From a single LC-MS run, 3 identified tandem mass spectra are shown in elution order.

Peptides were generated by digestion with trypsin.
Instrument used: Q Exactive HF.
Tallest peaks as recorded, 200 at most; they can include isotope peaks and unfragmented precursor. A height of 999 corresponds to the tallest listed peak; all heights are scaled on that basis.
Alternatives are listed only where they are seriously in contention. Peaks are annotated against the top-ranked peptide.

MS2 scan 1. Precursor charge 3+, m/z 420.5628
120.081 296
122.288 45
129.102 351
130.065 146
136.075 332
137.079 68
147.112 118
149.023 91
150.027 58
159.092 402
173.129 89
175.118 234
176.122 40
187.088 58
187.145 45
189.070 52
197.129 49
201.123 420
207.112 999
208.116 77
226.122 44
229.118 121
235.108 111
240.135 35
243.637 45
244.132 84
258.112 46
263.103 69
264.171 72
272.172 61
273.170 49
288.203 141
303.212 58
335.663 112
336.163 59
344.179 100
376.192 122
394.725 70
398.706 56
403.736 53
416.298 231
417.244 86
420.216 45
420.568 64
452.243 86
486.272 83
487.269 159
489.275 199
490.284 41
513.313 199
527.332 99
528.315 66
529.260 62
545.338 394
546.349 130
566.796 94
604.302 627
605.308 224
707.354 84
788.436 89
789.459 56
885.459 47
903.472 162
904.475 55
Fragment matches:
129.102	y1-H2O+
147.112	y1+
159.092	W immonium
226.122	b2-H2O+
244.132	b2+
264.171	y4-H2O++
273.170	y4++
303.212	y2+
394.725	y6++
416.298	y3+
452.243	y7++
527.332	y4-H2O+
528.315	y4-NH3+
529.260	b5+
545.338	y4+
788.436	y6+
885.459	y7-H2O+
903.472	y7+
904.475	y7+ iso1
First choice: KDLDGWELRK
Assignment confidence: 99%
Precursor mass error: -0.3 ppm
Bonds covered: 8 of 9

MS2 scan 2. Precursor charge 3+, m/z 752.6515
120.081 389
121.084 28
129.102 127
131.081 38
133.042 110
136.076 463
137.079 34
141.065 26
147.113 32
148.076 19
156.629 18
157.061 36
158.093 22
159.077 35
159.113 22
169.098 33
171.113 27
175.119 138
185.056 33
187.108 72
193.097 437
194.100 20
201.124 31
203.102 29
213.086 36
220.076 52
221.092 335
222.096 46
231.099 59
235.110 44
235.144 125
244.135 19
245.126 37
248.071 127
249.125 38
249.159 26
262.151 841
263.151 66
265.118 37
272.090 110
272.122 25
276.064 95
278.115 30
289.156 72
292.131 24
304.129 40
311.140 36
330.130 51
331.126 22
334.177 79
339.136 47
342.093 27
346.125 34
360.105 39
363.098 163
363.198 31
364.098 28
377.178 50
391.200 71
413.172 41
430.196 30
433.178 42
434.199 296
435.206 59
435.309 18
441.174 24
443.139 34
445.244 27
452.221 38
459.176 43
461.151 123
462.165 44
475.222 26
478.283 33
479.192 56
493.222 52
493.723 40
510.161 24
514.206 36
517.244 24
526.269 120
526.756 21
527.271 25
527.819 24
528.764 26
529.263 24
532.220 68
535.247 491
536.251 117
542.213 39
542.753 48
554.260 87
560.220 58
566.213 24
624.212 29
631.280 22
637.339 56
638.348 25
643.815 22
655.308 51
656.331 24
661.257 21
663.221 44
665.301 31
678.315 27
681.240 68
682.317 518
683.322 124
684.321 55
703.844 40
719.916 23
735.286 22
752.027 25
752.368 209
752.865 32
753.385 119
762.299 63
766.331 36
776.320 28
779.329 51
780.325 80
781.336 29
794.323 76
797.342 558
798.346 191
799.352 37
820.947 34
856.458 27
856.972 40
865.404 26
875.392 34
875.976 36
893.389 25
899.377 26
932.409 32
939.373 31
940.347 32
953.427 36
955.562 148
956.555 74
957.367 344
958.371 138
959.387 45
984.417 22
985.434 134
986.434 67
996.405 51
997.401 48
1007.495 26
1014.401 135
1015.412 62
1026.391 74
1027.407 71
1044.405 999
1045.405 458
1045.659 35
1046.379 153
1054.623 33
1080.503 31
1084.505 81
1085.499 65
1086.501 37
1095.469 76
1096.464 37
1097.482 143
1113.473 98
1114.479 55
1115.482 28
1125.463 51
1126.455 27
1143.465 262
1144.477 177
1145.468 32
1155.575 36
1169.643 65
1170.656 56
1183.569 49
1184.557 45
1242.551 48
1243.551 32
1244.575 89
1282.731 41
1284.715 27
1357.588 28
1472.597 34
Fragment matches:
120.081	F immonium
121.084	F immonium iso1
131.081	TG-CO internal
133.042	C(cam) immonium
136.076	Y immonium
137.079	Y immonium iso1
141.065	TG-H2O internal
158.093	y1-NH3+
159.077	TG internal
159.113	VS-CO internal
169.098	VS-H2O internal
171.113	LG internal
175.119	y1+
187.108	VS internal
193.097	a2+
194.100	a2+ iso1
203.102	TE-CO internal
213.086	TE-H2O internal
220.076	SC(+57.02)-CO internal
221.092	b2+
222.096	b2+ iso1
231.099	TE internal
245.126	y2-NH3+
248.071	SC(+57.02) internal
249.125	FT internal
262.151	y2+
265.118	YT internal
276.064	C(+57.02)D internal
330.130	DDV internal
334.177	b3+
342.093	EDD-H2O internal
346.125	TED internal
360.105	EDD internal
363.098	SC(+57.02)D internal
364.098	SC(+57.02)D internal iso1
377.178	y3+
391.200	b4+
434.199	y4+
435.206	y4+ iso1
459.176	EDDV internal
461.151	TEDD internal
462.165	VSC(+57.02)D internal
479.192	y8++
526.269	a5+
527.271	a5+ iso1
535.247	y5+
536.251	y5+ iso1
554.260	b5+
655.308	b6+
682.317	y6+
683.322	y6+ iso1
684.321	y6+ iso2
779.329	y7-H2O+
797.342	y7+
798.346	y7+ iso1
799.352	y7+ iso2
899.377	b8+
940.347	y8-NH3+
957.367	y8+
958.371	y8+ iso1
1014.401	b9+
1015.412	b9+ iso1
1026.391	y9-H2O+
1044.405	y9+
1045.405	y9+ iso1
1095.469	b10-H2O+
1096.464	b10-H2O+ iso1
1113.473	b10+
1114.479	b10+ iso1
1115.482	b10+ iso2
1125.463	y10-H2O+
1143.465	y10+
1144.477	y10+ iso1
1242.551	y11+
1243.551	y11+ iso1
1472.597	y13+
First choice: GYLGYTEDDVVSC(+57.02)DFTGDSR
Assignment confidence: 99%
Precursor mass error: +0.1 ppm
Bonds covered: 18 of 19

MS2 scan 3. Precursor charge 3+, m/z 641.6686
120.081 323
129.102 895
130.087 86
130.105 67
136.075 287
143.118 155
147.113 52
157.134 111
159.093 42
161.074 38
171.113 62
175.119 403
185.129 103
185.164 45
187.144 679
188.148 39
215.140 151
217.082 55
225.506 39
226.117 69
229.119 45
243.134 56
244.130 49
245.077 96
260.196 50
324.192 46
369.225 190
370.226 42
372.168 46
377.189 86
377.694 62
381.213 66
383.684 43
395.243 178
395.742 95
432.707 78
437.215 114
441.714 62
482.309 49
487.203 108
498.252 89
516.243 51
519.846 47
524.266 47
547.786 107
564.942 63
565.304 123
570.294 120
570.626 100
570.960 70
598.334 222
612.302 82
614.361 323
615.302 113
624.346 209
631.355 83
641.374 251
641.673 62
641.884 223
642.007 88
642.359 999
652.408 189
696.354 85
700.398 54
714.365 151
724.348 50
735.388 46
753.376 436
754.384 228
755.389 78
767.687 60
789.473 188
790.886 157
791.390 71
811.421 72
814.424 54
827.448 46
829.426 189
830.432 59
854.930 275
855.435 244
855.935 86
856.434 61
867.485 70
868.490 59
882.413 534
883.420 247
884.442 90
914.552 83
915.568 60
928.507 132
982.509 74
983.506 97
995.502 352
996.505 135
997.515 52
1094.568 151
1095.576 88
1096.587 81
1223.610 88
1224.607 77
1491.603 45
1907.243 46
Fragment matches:
120.081	F immonium
175.119	y1+
187.144	a2+
188.148	a2+ iso1
215.140	b2+
217.082	DE-CO internal
229.119	EV internal
243.134	EL internal
244.130	KD internal
245.077	DE internal
377.189	y6++
377.694	y6++ iso1
432.707	y7-H2O++
437.215	y3+
441.714	y7++
487.203	DELE internal
498.252	y8++
547.786	y9++
565.304	y4+
570.294	y14+++
570.626	y14+++ iso1
570.960	y14+++ iso2
612.302	y10++
641.673	precursor+++
642.007	precursor+++ iso1
696.354	y5+
700.398	b6+
735.388	b13-NH3++
753.376	y6+
754.384	y6+ iso1
755.389	y6+ iso2
790.886	y13++
791.390	y13++ iso1
811.421	b7-H2O+
829.426	b7+
830.432	b7+ iso1
854.930	y14++
855.435	y14++ iso1
855.935	y14++ iso2
856.434	y14++ iso3
882.413	y7+
883.420	y7+ iso1
928.507	b8+
995.502	y8+
996.505	y8+ iso1
997.515	y8+ iso2
1094.568	y9+
1095.576	y9+ iso1
1096.587	y9+ iso2
1223.610	y10+
1224.607	y10+ iso1
First choice: TLKDELEVIEGMKFDR
Assignment confidence: 99%
Precursor mass error: +1.1 ppm
Bonds covered: 11 of 15